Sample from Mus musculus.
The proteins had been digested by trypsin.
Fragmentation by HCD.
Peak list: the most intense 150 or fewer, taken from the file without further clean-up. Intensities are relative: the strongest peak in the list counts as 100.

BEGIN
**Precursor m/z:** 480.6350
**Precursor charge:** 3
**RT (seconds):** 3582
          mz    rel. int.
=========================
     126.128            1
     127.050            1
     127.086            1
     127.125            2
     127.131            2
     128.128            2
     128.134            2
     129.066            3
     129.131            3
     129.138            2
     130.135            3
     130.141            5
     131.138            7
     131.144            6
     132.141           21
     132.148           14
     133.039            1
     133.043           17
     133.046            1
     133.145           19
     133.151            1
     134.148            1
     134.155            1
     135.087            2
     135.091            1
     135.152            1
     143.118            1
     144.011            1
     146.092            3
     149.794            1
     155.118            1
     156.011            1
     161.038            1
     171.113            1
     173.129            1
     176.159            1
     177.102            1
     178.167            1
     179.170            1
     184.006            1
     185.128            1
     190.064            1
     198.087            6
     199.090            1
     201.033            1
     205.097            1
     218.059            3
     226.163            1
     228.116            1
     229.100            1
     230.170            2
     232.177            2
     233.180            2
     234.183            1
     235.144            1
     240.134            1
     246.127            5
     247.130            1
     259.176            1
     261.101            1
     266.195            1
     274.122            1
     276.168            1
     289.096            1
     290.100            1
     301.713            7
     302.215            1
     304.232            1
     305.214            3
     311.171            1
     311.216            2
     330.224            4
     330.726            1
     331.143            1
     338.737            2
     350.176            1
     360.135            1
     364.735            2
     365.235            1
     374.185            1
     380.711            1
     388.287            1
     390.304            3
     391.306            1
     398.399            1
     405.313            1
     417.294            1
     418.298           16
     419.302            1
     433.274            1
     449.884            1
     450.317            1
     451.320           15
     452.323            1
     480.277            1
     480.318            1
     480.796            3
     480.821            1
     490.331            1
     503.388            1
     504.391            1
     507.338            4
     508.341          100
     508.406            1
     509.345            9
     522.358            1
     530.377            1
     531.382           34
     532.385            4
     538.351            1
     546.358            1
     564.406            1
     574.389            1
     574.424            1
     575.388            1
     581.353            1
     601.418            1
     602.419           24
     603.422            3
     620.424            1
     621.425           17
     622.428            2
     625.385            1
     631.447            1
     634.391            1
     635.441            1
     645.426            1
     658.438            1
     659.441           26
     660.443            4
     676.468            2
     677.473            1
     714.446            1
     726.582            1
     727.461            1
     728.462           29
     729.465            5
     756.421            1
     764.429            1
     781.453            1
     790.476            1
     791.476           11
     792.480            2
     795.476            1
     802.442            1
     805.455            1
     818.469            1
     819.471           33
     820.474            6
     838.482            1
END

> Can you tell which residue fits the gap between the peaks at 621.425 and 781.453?
The two peaks differ by 160.028; this matches cysteine (C) with carbamidomethylation, residue mass 160.031.

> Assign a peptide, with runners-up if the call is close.
#1 [TMTpro]-LIAGC[Carbamidomethyl]IGK[TMTpro] (prob. 99%)

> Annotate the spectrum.
y2 = 508.341 | b2 = 531.382 | b5 = 819.471 | b4 = 659.441 | b3 = 602.419 | reporter = 132.141 | reporter = 133.145 | y3 = 621.425 | Imm-C(cam) = 133.043 | b1 = 418.298 | y1 = 451.320 | reporter = 132.148 | a5 = 791.476 | y2 13C = 509.345 | reporter = 131.138 | reporter = 131.144 | b5 13C = 820.474 | reporter = 130.141 | internal C[Carbamidomethyl]I-CO = 246.127 | b2 13C = 532.385 | b4 13C = 660.443 | internal GC[Carbamidomethyl] = 218.059 | cleaved tag = 305.214 | b3 13C = 603.422 | reporter = 129.131 | a1 = 390.304 | internal AG = 129.066 | reporter = 130.135 | reporter = 128.134 | reporter = 127.131 | reporter = 127.125 | y3 13C = 622.428 | reporter = 128.128 | reporter = 129.138 | y3 2+ = 311.216 | a5 13C = 792.480 | reporter = 133.151 | reporter = 135.152 | b1 13C = 419.302 | reporter = 134.148 | reporter = 134.155 | y2-H2O = 490.331 | internal IG = 171.113 | internal GC[Carbamidomethyl]-CO = 190.064 | a2 = 503.388 | internal AGC[Carbamidomethyl] = 289.096 | y4 = 781.453 | y5 = 838.482 | y1 13C = 452.323 | y1 2+ = 226.163 | a3 = 574.424 | internal C[Carbamidomethyl]I = 274.122 | internal GC[Carbamidomethyl]I = 331.143 | internal C[Carbamidomethyl]I-CO 13C = 247.130 | y4-NH3 = 764.429 | a1 13C = 391.306 | a4 = 631.447 | internal IA = 185.128 | internal AGC[Carbamidomethyl] 13C = 290.100 | a2 13C = 504.391 | reporter = 126.128 | internal IG-CO = 143.118

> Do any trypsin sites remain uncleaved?
No.

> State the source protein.
Exportin-5 (Xpo5, Q924C1), residues 1153 to 1160.

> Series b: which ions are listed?
b1, b2, b3, b4 and b5.